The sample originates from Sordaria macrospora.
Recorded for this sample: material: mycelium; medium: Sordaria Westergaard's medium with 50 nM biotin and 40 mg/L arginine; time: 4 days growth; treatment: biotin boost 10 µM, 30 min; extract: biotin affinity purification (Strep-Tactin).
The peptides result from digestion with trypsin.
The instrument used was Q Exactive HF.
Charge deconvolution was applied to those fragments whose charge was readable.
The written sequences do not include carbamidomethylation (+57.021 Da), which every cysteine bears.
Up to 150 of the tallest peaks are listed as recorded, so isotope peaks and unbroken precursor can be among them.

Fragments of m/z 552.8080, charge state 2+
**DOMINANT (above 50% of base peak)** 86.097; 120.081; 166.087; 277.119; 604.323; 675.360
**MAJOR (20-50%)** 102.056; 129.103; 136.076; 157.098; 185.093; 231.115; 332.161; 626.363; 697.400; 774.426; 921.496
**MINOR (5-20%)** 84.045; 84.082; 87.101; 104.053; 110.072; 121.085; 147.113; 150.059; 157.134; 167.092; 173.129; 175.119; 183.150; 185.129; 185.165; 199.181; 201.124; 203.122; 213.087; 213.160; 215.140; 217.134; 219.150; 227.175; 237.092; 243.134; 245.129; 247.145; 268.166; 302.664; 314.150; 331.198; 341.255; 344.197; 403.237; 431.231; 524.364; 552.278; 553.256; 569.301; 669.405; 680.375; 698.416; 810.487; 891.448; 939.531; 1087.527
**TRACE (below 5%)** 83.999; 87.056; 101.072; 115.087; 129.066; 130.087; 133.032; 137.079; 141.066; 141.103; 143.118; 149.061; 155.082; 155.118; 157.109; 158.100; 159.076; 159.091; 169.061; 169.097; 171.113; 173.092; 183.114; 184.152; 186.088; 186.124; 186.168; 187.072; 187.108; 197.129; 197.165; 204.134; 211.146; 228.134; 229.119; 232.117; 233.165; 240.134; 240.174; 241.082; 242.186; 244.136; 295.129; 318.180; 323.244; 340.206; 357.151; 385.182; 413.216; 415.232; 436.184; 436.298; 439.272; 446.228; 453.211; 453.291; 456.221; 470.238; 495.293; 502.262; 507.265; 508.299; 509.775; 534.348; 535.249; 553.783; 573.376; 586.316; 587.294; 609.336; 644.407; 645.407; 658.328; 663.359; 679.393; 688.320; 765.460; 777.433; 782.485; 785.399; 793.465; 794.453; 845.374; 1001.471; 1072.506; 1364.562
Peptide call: KLVGNNALEF
Confidence: confident, 99%
Calculated monoisotopic mass: 1103.5975 Da
Matched intensity: 41%
Bond coverage: 6 of 9
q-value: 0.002
Measured neutral mass: 1103.601 Da
Termini: one end was not made by the enzyme
Residues the ladder does not order: K1-L2, G4-N6
Peak labels: imm F at 120.081 | imm L/I at 86.097 | y1 at 166.087 | y2-H2O at 277.119 | b7 at 697.400 | b6 at 626.363 | imm E at 102.056 | b8 at 810.487 | imm K-NH3 at 84.082 | imm E-H2O at 84.045 | b7-NH3 at 680.375 | b9 at 939.531 | b3 at 341.255 | a7 at 669.405 | imm F iso1 at 121.085 | y1 iso1 at 167.092 | imm L/I iso1 at 87.101 | b8-NH3 at 793.465 | a8 at 782.485 | GNNA internal at 357.151 | b6-NH3 at 609.336 | y2 at 295.129 | b5-NH3 at 495.293 | NNAL internal at 413.216 | b3-H2O at 323.244 | b2 at 242.186 | VGNN internal at 385.182 | imm N at 87.056 | b7-H2O at 679.393